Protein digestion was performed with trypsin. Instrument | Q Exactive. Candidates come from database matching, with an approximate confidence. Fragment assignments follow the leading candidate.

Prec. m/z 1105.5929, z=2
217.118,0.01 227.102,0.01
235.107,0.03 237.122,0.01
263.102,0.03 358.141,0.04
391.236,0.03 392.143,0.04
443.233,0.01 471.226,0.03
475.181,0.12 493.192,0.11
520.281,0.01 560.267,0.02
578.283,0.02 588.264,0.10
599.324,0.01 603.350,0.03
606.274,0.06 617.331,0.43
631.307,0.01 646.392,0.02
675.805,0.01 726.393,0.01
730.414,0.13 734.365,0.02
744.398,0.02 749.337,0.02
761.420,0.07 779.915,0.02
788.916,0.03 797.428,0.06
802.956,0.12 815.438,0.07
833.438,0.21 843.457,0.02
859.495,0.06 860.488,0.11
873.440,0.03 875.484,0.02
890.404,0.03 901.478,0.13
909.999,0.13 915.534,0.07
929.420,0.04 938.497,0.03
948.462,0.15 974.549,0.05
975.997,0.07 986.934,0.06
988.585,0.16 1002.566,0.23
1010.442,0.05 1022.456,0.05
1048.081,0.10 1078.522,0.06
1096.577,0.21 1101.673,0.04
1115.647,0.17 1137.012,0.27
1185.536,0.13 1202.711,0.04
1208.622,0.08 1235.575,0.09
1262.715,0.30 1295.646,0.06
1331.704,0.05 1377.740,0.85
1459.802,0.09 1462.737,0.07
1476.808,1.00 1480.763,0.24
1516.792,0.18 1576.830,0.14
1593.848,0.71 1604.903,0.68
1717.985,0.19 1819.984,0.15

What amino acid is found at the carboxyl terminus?
K (lysine).

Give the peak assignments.
391.236 [y(3) +MLK]; 520.281 [y(4) +E]; 617.331 [y(5) +P]; 730.414 [y(6) +L]; 915.534 [y(7) +K(cam)]; 1002.566 [y(8) +S]; 1115.647 [y(9) +L]; 1262.715 [y(10) +F]; 1377.740 [y(11) +D]; 1476.808 [y(12) +V]; 1604.903 [y(13) +K]; 802.956 [y(13)++]; 1717.985 [y(14) +L]; 859.495 [y(14)++]; 974.549 [y(16)++ +ET]; 1048.081 [y(17)++ +F]; 263.102 [b(2) +DF]; 392.143 [b(3) +E]; 493.192 [b(4) +T]; 606.274 [b(5) +L]; 734.365 [b(6) +K]; 833.438 [b(7) +V]; 948.462 [b(8) +D]; 1208.622 [b(10) +FL]; 1295.646 [b(11) +S]; 1480.763 [b(12) +K(cam)]; 1593.848 [b(13) +L]; 797.428 [b(13)++]; 975.997 [b(16)++ +PEM]; 599.324 [y(5)-H2O]; 475.181 [b(4)-H2O]; 588.264 [b(5)-H2O]; 1576.830 [b(13)-NH3]; 788.916 [b(13)-NH3++]; 901.478 [b(15)-H2O++]; 235.107 [a(2)]; 578.283 [a(5)]; 1096.577 [precursor-H2O++]; 227.102 [int(PE)]; 358.141 [int(PEM)]; 471.226 [int(LPEM)]

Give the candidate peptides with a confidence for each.
DFETLKVDFLSK(cam)LPEMLK
Match confidence: 90%

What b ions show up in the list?
b2, b3, b4, b5, b6, b7, b8, b10, b11, b12, b13 and b16.